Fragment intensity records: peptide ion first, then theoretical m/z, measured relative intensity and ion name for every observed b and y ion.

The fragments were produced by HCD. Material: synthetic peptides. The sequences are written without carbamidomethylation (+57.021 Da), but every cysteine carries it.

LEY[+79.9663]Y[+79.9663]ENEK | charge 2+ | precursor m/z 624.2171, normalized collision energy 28
147.113 = 260 y1, 243.134 = 410 b2, 486.164 = 70 b3, 567.675 = 320 y7^2+, 762.271 = 170 y5,
1005.300 = 1000 y6, 1134.343 = 100 y7

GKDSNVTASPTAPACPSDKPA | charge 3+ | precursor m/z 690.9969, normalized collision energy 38
186.124 = 236 b2, 187.108 = 1000 y2, 307.661 = 125 y6^2+, 315.203 = 194 y3, 351.674 = 28 b7^2+,
387.193 = 14 b8^2+, 387.676 = 97 y7^2+, 388.183 = 139 b4, 430.230 = 56 y4, 430.709 = 28 b9^2+,
471.721 = 264 y9^2+, 479.235 = 14 b10^2+, 502.226 = 97 b5, 507.240 = 69 y10^2+, 517.262 = 83 y5,
601.294 = 208 b6, 606.290 = 42 y12^2+, 614.314 = 764 y6, 685.324 = 56 y14^2+, 702.342 = 111 b7,
773.379 = 194 b8, 774.345 = 264 y7, 842.404 = 153 y17^2+, 845.382 = 153 y8, 860.411 = 319 b9,
942.435 = 569 y9, 943.433 = 194 y19^2+, 1007.481 = 56 y20^2+, 1013.472 = 97 y10, 1058.511 = 56 b11,
1114.520 = 42 y11, 1129.548 = 125 b12, 1211.573 = 42 y12

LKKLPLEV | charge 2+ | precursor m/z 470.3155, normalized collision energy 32
118.086 = 839 y1, 242.186 = 393 b2, 247.129 = 196 y2, 290.713 = 161 b5^2+, 347.255 = 214 b6^2+,
360.213 = 71 y3, 370.281 = 375 b3, 411.776 = 393 b7^2+, 413.773 = 196 y7^2+, 457.266 = 1000 y4,
483.365 = 589 b4, 570.350 = 196 y5, 580.418 = 447 b5, 693.502 = 393 b6, 698.445 = 875 y6,
822.545 = 339 b7, 826.540 = 518 y7

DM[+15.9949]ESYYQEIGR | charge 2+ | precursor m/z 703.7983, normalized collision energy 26
175.119 = 80 y1, 232.140 = 570 y2, 263.070 = 830 b2, 345.224 = 280 y3, 383.198 = 10 y6^2+,
392.112 = 420 b3, 474.267 = 390 y4, 479.144 = 230 b4, 572.767 = 10 y9^2+, 602.326 = 490 y5,
642.208 = 60 b5, 646.285 = 40 y10^2+, 765.389 = 1000 y6, 805.271 = 70 b6, 928.452 = 730 y7,
933.329 = 30 b7, 1015.484 = 950 y8, 1062.372 = 70 b8, 1144.527 = 980 y9, 1175.456 = 40 b9

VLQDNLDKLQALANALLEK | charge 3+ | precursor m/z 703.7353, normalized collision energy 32
147.113 = 230 y1, 213.160 = 820 b2, 276.155 = 340 y2, 341.218 = 190 b3, 379.724 = 10 y7^2+,
389.239 = 500 y3, 436.266 = 40 y8^2+, 456.245 = 90 b4, 463.751 = 10 b8^2+, 502.324 = 270 y4,
520.293 = 40 b9^2+, 535.814 = 20 y10^2+, 573.361 = 230 y5, 584.322 = 130 b10^2+, 592.356 = 10 y11^2+,
619.841 = 70 b11^2+, 656.403 = 180 y12^2+, 676.383 = 20 b12^2+, 683.372 = 100 b6, 687.404 = 550 y6,
711.901 = 10 b13^2+, 713.917 = 250 y13^2+, 758.441 = 1000 y7, 770.459 = 130 y14^2+, 798.399 = 80 b7,
804.441 = 50 b15^2+, 827.480 = 320 y15^2+, 871.525 = 500 y8, 884.994 = 660 y16^2+, 926.494 = 90 b8,
942.562 = 700 y9, 949.023 = 570 y17^2+, 1005.565 = 140 y18^2+, 1039.578 = 110 b9, 1070.620 = 330 y10,
1167.637 = 30 b10, 1183.704 = 190 y11, 1238.674 = 40 b11, 1311.799 = 60 y12, 1426.826 = 60 y13

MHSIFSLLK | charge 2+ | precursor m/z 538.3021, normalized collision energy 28
147.113 = 210 y1, 260.197 = 120 y2, 269.107 = 960 b2, 356.139 = 110 b3, 373.281 = 30 y3,
460.313 = 50 y4, 469.223 = 30 b4, 472.782 = 590 y8^2+, 607.381 = 110 y5, 616.291 = 30 b5,
703.323 = 50 b6, 720.465 = 140 y6, 807.497 = 1000 y7, 816.407 = 80 b7, 929.491 = 40 b8,
944.556 = 140 y8

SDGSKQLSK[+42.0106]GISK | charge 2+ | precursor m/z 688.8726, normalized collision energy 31
147.113 = 210 y1, 203.066 = 130 b2, 234.145 = 810 y2, 260.088 = 100 b3, 347.120 = 120 b4,
347.229 = 70 y3, 404.250 = 370 y4, 475.215 = 110 b5, 487.251 = 10 b9^2+, 559.332 = 120 y10^2+,
574.356 = 210 y5, 587.843 = 1000 y11^2+, 603.273 = 250 b6, 615.820 = 40 b12^2+, 645.357 = 150 y12^2+,
661.388 = 620 y6, 716.357 = 230 b7, 774.472 = 610 y7, 803.389 = 100 b8, 902.531 = 630 y8,
973.495 = 140 b9, 1030.516 = 180 b10, 1117.658 = 50 y10, 1143.600 = 200 b11, 1174.679 = 80 y11,
1230.632 = 80 b12

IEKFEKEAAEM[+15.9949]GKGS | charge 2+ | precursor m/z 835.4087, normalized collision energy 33
243.134 = 610 b2, 291.166 = 470 y3, 348.188 = 690 y4, 371.229 = 320 b3, 495.223 = 490 y5,
512.242 = 30 y10^2+, 518.297 = 850 b4, 588.301 = 60 b10^2+, 624.266 = 250 y6, 647.340 = 540 b5,
650.298 = 100 y12^2+, 661.818 = 220 b11^2+, 690.329 = 70 b12^2+, 695.303 = 340 y7, 714.345 = 1000 y13^2+,
754.377 = 460 b13^2+, 766.340 = 400 y8, 775.435 = 190 b6, 778.867 = 380 y14^2+, 782.887 = 350 b14^2+,
895.383 = 340 y9, 904.477 = 230 b7, 975.515 = 270 b8, 1023.478 = 430 y10, 1046.552 = 300 b9,
1152.520 = 410 y11, 1175.594 = 370 b10, 1299.589 = 400 y12, 1322.630 = 150 b11, 1379.651 = 90 b12,
1427.683 = 100 y13

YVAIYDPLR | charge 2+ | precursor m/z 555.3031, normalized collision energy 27
263.139 = 330 b2, 334.176 = 220 b3, 385.256 = 200 y3, 388.719 = 10 y6^2+, 447.260 = 30 b4,
500.283 = 70 y4, 663.346 = 380 y5, 776.430 = 190 y6, 847.467 = 1000 y7, 946.536 = 40 y8

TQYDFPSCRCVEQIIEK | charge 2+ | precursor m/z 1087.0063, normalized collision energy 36
147.113 = 250 y1, 230.114 = 1000 b2, 276.155 = 280 y2, 389.239 = 270 y3, 393.177 = 80 b3,
502.324 = 90 y4, 508.204 = 180 b4, 630.382 = 30 y5, 707.798 = 30 b11^2+, 759.874 = 90 y12^2+,
772.319 = 30 b12^2+, 833.408 = 120 y13^2+, 836.348 = 70 b13^2+, 1414.588 = 30 b11, 1518.740 = 160 y12,
1543.630 = 80 b12